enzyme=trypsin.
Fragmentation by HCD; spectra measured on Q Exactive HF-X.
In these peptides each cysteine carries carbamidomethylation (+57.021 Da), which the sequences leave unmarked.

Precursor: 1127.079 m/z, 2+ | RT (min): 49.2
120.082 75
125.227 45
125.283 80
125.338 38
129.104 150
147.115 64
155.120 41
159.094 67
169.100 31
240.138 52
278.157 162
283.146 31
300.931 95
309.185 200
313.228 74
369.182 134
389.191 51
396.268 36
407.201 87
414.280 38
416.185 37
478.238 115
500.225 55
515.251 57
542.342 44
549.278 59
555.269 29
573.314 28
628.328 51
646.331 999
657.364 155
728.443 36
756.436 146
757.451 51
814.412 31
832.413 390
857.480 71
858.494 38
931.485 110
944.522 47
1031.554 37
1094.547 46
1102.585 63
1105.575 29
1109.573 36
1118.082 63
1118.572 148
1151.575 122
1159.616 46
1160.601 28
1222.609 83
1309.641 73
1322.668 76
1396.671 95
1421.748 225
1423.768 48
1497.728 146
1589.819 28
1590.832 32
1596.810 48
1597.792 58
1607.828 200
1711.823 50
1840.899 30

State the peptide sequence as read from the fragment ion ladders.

Since the precursor at m/z 1127.079 has charge 2+, its neutral mass is 2252.143 Da.

y ions in order from the C-terminus, measured from water plus a proton (19.018):
y1 147.115: +128.097 = K
y2 278.157: +131.042 = M
y3 407.201: +129.044 = E
y4 478.238: +71.037 = A
y5 549.278: +71.040 = A
y6 646.331: +97.053 = P
y7 832.413: +186.082 = W
y8 931.485: +99.072 = V
y9 1094.547: +163.062 = Y
y10 1151.575: +57.028 = G
y11 1222.609: +71.034 = A
y12 1309.641: +87.032 = S
y13 1396.671: +87.030 = S
y14 1497.728: +101.057 = T
y15 1596.810: +99.082 = V
y16 1711.823: +115.013 = D
From the last y ion to the intact peptide (MH+): 541.33 = a gap, not read here

b ladder, starting at 1.007 for a proton, read from the N-terminus:
b ion 313.228: +312.221 = a gap consistent with R + R
b ion 414.280: +101.052 = T
b ion 542.342: +128.062 = Q
b ion 657.364: +115.022 = D
b ion 756.436: +99.072 = V
b ion 857.480: +101.044 = T
b ion 944.522: +87.042 = S
b ion 1031.554: +87.032 = S
b ion 1102.585: +71.031 = A
b ion 1159.616: +57.031 = G
b ion 1322.668: +163.052 = Y
b ion 1421.748: +99.080 = V
b ion 1607.828: +186.080 = W

Sequence with mass gaps: {312.221}TQDVTSSAGYVWPAAEMK.

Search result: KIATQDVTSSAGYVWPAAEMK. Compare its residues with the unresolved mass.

312.221 Da is KIA, whose residues add up to 312.216.
The whole peptide comes to 2252.115 Da, against 2252.143 measured.

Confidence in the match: confident, 99%
Matched peaks:
* 646.33 = y6
* 832.41 = y7
* 1421.75 = b14
* 1607.83 = b15
* 278.16 = y2
* 657.36 = b6
* 129.10 = y1-H2O
* 1118.57 = prec-NH3++
* 1497.73 = y14
* 756.44 = b7
* 369.18 = PAAE internal
* 1151.58 = y10
* 478.24 = y4
* 931.49 = y8
* 1396.67 = y13
* 407.20 = y3
* 1222.61 = y11
* 1322.67 = b13
* 313.23 = b3
* 1309.64 = y12
* 857.48 = b8
* 159.09 = immonium W
* 147.12 = y1
* 1118.08 = prec-H2O++
* 1102.59 = b11
* 549.28 = y5
* 500.23 = PAAEM internal
* 240.14 = PAA internal
* 389.19 = y3-H2O
* 628.33 = y6-H2O
* 1711.82 = y16
* 1596.81 = y15
* 944.52 = b9
* 1159.62 = b12
* 1094.55 = y9
* 542.34 = b5
* 414.28 = b4
* 1031.55 = b10
* 416.19 = ATQD internal
* 728.44 = a7
* 396.27 = b4-H2O
* 1590.83 = b15-H2O isotope
* 814.41 = y7-H2O
* 169.10 = PA internal
* 1589.82 = b15-H2O